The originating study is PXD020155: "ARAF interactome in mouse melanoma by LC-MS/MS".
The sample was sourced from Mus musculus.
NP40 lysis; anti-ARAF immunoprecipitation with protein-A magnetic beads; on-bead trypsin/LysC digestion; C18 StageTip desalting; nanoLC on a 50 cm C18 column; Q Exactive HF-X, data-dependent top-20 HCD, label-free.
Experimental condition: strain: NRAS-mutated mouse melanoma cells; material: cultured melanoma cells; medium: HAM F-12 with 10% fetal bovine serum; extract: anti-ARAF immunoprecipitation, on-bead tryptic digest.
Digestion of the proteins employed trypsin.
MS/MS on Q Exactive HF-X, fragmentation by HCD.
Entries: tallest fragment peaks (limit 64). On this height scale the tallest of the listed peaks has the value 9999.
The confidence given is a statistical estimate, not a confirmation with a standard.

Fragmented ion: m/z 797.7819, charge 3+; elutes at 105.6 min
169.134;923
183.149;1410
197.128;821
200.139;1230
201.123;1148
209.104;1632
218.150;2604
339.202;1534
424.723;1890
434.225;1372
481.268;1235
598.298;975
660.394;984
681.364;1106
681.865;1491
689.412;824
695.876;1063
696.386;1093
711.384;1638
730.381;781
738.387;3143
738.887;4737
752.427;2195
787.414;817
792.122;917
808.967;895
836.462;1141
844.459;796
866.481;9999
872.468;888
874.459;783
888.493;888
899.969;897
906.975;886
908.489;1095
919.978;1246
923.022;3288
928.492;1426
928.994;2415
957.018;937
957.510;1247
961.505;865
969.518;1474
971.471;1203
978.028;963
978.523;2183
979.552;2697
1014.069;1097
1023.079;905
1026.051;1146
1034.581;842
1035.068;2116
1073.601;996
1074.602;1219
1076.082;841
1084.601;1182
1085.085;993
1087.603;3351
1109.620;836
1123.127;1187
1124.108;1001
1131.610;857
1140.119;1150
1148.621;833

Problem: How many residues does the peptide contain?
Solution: A total of 21 residues.

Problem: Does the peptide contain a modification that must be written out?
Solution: None.

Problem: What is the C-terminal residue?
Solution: Residue: lysine (K).

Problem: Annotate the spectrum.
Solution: 218.150: y2, 434.225: y4, 660.394: y6, 888.493: y8, 1026.051: y18^2, 695.876: b12^2, 752.427: b13^2, 808.967: b14^2, 866.481: b15^2, 923.022: b16^2, 979.552: b17^2, 1023.079: b18^2, 1087.603: b19^2, 1123.127: b20^2, 200.139: y2-18, 201.123: y2-17, 209.104: y4-17^2, 1014.069: b18-18^2

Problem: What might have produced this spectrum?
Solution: LARFNAREFATLIIDILSEAK
Est. probability: 99%

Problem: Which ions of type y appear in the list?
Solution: y2, y4, y6, y8 and y18.

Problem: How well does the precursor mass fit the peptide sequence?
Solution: By calculation the m/z is 797.7847, which means an error of -3.5 ppm.